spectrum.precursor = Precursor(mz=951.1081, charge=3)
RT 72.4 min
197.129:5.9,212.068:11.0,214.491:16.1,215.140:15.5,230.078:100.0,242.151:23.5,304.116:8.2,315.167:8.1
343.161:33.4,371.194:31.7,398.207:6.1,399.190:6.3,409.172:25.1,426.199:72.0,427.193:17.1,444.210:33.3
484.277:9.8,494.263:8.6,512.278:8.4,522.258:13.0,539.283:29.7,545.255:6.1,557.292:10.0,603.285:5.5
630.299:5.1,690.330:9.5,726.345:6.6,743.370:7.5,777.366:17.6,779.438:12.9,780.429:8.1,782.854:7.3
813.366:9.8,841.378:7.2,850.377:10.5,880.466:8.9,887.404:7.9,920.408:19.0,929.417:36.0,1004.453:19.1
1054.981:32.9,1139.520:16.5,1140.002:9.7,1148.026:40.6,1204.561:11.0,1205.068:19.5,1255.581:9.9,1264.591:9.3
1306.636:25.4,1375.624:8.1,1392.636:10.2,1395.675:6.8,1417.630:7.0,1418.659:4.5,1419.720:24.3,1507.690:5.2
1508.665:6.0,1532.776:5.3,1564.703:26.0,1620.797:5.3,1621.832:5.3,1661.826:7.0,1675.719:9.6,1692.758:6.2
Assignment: DNLTLWTSDLQGDQTEEKSKDEGLE [firm]
PTMs: none
Precursor mass error: -0.6 ppm
Bonds covered: 13 of 24
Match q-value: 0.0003
Protein match: 14-3-3 protein I (14-3-3I, C0H4V6)
Location: 238-262
Observed mass: 2850.302 Da
Fragment annotation:
197.129	int LT-H2O
212.068	b2-H2O
215.140	int LT
230.078	b2
242.151	int LQ
304.116	int TSD
315.167	a3
343.161	b3
426.199	b4-H2O
444.210	b4
539.283	b5-H2O
557.292	b5
690.330	y6
726.345	b6-NH3
743.370	b6
777.366	y7
782.854	y14++
1004.453	y18++
1054.981	y19++
1139.520	y20-NH3++
1148.026	y20++
1204.561	y21++
1205.068	y21++ M+1
1264.591	y11
1375.624	y12-NH3
1392.636	y12
1507.690	y13
1564.703	y14
1675.719	y15-NH3
1692.758	y15

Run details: The sample was obtained from Plasmodium falciparum 3D7. The proteins were cleaved with trypsin. Fragmentation by HCD; spectra measured on Q Exactive HF-X.